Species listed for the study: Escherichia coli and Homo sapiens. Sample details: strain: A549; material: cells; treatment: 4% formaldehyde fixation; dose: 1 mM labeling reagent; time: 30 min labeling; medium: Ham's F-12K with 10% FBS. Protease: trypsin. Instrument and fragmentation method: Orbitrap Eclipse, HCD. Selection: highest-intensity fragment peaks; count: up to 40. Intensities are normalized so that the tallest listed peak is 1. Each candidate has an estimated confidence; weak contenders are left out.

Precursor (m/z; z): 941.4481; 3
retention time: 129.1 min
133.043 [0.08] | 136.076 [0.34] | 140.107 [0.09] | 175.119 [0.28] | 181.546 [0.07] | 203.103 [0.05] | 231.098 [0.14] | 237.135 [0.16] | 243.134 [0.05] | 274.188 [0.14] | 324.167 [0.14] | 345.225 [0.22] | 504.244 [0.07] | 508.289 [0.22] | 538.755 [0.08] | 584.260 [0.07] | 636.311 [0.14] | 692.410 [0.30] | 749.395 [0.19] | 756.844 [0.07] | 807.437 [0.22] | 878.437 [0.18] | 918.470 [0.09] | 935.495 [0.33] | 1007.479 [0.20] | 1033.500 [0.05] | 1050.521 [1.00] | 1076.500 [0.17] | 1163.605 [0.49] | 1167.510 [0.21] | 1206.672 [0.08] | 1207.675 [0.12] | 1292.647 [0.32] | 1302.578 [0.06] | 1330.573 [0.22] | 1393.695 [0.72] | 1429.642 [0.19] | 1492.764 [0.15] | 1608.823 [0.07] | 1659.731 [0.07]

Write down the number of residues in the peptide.
The peptide has 24 residues.

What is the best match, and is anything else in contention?
VHSPSGALEEC(cam)YVTEIDQDK(prop)YAVR
Reliability: probable, 90%

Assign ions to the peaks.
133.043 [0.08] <imm C(cam)> | 136.076 [0.34] <imm Y> | 140.107 [0.09] <unknown> | 175.119 [0.28] <y1> | 181.546 [0.07] <unknown> | 203.103 [0.05] <internal-TE-CO> | 231.098 [0.14] <internal-TE> | 237.135 [0.16] <b2> | 243.134 [0.05] <internal-LE> | 274.188 [0.14] <y2> | 324.167 [0.14] <b3> | 345.225 [0.22] <y3> | 504.244 [0.07] <b10^2> | 508.289 [0.22] <y4> | 538.755 [0.08] <unknown> | 584.260 [0.07] <b11^2> | 636.311 [0.14] <b7> | 692.410 [0.30] <y5> | 749.395 [0.19] <b8> | 756.844 [0.07] <b14-H2O^2> | 807.437 [0.22] <y6> | 878.437 [0.18] <b9> | 918.470 [0.09] <y7-NH3> | 935.495 [0.33] <y7> | 1007.479 [0.20] <b10> | 1033.500 [0.05] <y8-NH3> | 1050.521 [1.00] <y8> | 1076.500 [0.17] <unknown> | 1163.605 [0.49] <y9> | 1167.510 [0.21] <b11> | 1206.672 [0.08] <unknown> | 1207.675 [0.12] <unknown> | 1292.647 [0.32] <y10> | 1302.578 [0.06] <a12> | 1330.573 [0.22] <b12> | 1393.695 [0.72] <y11> | 1429.642 [0.19] <b13> | 1492.764 [0.15] <y12> | 1608.823 [0.07] <unknown> | 1659.731 [0.07] <b15>

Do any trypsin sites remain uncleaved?
None present.

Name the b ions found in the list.
b2, b3, b7, b8, b9, b10, b11, b12, b13 and b15.